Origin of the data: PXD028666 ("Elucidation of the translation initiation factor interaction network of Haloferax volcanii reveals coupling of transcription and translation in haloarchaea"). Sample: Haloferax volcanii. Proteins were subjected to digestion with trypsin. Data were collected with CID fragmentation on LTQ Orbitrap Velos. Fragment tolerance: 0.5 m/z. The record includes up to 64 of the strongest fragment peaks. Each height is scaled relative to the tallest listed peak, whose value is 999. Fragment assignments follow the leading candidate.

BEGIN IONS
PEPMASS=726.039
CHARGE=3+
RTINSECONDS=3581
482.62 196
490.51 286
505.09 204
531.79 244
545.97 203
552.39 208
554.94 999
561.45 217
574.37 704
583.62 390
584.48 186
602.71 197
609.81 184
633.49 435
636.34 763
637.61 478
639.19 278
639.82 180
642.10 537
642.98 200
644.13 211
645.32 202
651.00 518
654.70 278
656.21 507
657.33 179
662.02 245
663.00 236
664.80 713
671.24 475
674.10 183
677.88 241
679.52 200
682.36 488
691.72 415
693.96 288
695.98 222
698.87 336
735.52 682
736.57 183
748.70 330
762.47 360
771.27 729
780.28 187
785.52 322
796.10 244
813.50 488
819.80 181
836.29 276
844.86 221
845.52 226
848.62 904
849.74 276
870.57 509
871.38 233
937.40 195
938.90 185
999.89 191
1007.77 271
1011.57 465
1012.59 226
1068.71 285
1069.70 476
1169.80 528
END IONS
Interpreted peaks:
545.97 b12-H2O++
554.94 b12++
583.62 b13++
636.34 y5
664.80 b14++
682.36 y12++
735.52 y6
736.57 y6 isotope
771.27 b16++
796.10 y15++
813.50 b9
844.86 b17++
848.62 y7
849.74 y7 isotope
870.57 b10
871.38 b10 isotope
938.90 y18++
1011.57 y8
1012.59 y8 isotope
1068.71 y9
1169.80 y10
Putative IDs:
- GSRPSTAGVGHTGYLVFARNE - very likely
PTMs: none; Intensity explained: 44%; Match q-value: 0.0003; Precursor neutral mass: 2175.095 Da